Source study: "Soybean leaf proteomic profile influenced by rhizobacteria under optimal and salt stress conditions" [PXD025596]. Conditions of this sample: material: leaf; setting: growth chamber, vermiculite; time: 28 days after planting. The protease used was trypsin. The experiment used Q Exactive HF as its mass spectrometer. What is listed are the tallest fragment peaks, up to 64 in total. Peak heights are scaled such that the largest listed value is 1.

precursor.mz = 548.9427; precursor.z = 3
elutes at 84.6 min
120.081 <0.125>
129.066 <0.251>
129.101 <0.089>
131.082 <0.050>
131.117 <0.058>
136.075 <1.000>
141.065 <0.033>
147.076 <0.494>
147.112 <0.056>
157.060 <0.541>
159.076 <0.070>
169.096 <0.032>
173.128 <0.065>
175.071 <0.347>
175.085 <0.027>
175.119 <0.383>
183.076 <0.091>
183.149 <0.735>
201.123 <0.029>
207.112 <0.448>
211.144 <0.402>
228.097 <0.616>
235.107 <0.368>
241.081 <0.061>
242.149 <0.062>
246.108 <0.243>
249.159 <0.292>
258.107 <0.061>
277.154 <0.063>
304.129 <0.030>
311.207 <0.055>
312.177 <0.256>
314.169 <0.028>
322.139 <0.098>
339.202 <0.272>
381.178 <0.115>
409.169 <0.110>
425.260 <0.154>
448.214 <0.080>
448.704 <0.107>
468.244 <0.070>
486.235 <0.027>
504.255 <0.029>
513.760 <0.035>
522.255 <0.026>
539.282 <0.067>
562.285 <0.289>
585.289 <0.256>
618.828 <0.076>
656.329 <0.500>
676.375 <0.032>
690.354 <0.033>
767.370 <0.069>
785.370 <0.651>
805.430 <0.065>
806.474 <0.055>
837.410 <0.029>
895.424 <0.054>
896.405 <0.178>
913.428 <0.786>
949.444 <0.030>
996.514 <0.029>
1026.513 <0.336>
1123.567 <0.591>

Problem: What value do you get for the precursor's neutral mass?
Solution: The neutral mass is 1643.806 Da, from (m/z − 1.00728) × 3.

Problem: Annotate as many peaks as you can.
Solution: 136.075 = imm. Y, 913.428 = y7, 183.149 = internal LP-CO, 785.370 = y6, 228.097 = b3-H2O, 1123.567 = y9, 157.060 = b2-H2O, 656.329 = y5, 147.076 = a2, 207.112 = internal AY-CO, 211.144 = internal LP, 175.119 = y1, 235.107 = internal AY, 175.071 = b2, 1026.513 = y8, 249.159 = internal YL-CO, 562.285 = y9^2, 339.202 = internal PLQ, 312.177 = y2, 585.289 = y4, 246.108 = b3, 896.405 = y7-NH3, 425.260 = y3, 381.178 = a4, 409.169 = b4, 448.704 = y7-NH3^2, 322.139 = internal SAY, 448.214 = y7-H2O^2, 618.828 = y10^2, 159.076 = internal SA, 468.244 = internal PLQE, 539.282 = internal PLQEA, 277.154 = internal YL, 242.149 = internal LQ, 258.107 = internal QE, 895.424 = y7-H2O, 131.082 = internal SA-CO, 513.760 = y8^2, 141.065 = internal SA-H2O, 304.129 = internal SAY-H2O, 522.255 = b5

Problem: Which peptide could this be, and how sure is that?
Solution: SSAYLPLQEAC[+57.0215]IHR
Confidence in the match: 99%

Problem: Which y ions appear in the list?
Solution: y1, y2, y3, y4, y5, y6, y7, y8, y9 and y10.

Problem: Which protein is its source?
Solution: Small ribosomal subunit protein bS1c (LOC100812847, C6T883), residues 120 to 133.